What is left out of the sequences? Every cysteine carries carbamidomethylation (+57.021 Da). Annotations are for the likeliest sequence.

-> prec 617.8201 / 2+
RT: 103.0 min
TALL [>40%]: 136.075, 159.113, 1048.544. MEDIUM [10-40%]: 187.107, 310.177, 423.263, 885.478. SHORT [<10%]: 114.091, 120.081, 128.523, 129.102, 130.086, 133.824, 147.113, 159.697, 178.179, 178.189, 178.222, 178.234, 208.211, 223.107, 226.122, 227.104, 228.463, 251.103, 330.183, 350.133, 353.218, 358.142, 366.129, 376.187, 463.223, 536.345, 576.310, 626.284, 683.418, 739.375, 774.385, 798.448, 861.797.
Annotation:
147.113: y1 +K
310.177: y2 +Y
423.263: y3 +L
536.345: y4 +L
683.418: y5 +F
798.448: y6 +D
885.478: y7 +S
1048.544: y8 +Y
187.107: b2 +SV
129.102: y1-H2O
130.086: y1-NH3
159.113: a2
223.107: internal-YS-CO
251.103: internal-YS
366.129: internal-YSD
376.187: internal-DFL
463.223: internal-SDFL
120.081: immonium F
136.075: immonium Y
First choice: SVYSDFLLYK
Reliability: very strong
Mods: none; Chemical formula: C60H87N11O17; Theoretical neutral mass: 1233.6281 Da; Mass error: -2.0 ppm; Explained intensity: 80%; Bonds covered: 8 of 9; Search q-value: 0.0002; Source protein: Cathepsin B (CTSB, P07858); Protein positions: 254-263; Taxon: Homo sapiens; Measured neutral mass: 1233.626 Da

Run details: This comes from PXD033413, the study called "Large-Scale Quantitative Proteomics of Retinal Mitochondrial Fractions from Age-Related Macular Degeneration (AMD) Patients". The analysed material came from Homo sapiens. Sample conditions: material: retinal pigment epithelium, organelle-enriched fraction; clinical group: no AMD (Minnesota Grading System stage 1). The proteins underwent trypsin digestion. The instrument was Orbitrap Fusion Lumos.